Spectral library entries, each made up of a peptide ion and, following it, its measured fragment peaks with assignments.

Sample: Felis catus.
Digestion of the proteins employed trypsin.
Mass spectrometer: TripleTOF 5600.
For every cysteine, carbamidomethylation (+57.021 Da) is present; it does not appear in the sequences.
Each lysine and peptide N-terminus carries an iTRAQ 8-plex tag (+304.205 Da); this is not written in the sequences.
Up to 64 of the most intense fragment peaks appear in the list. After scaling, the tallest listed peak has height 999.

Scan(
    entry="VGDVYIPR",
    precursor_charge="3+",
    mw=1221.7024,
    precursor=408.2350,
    msms=[(112.087, 47, "immonium R-NH3"), (130.097, 36), (136.076, 999, "immonium Y"), (139.087, 71), (140.080, 135), (141.095, 73), (143.098, 44), (143.109, 74), (145.100, 73), (145.110, 66), (147.110, 64), (149.116, 51), (157.107, 39, "y1-H2O"), (158.092, 158, "y1-NH3"), (159.093, 64), (169.095, 33), (175.118, 598, "y1"), (185.105, 38), (187.107, 85), (188.153, 68), (190.153, 35), (192.158, 40), (201.183, 94), (205.191, 38), (212.139, 84), (219.194, 48), (223.200, 35), (226.117, 40), (235.144, 76, "internal-VY-CO"), (237.124, 39), (249.160, 247, "internal-YI-CO"), (254.159, 36, "y2-H2O"), (255.145, 531, "y2-NH3"), (263.138, 46, "internal-VY"), (272.126, 85), (272.172, 598, "y2"), (277.154, 44, "internal-YI"), (289.132, 66), (304.224, 117), (305.209, 517), (305.211, 178, "cleaved tag"), (306.158, 56), (376.248, 142), (376.278, 61), (376.293, 39, "a1"), (385.257, 222, "y3"), (404.277, 253, "b1"), (419.238, 71), (419.258, 34), (420.235, 75), (459.284, 59), (461.299, 84, "b2"), (461.316, 46), (489.245, 41), (489.263, 49), (507.267, 56), (548.318, 624, "y4"), (576.326, 564, "b3"), (582.303, 100), (647.368, 57), (647.388, 135, "y5"), (647.415, 47), (675.392, 38, "b4"), (819.437, 54, "y7")]
)
Posterior probability: 99%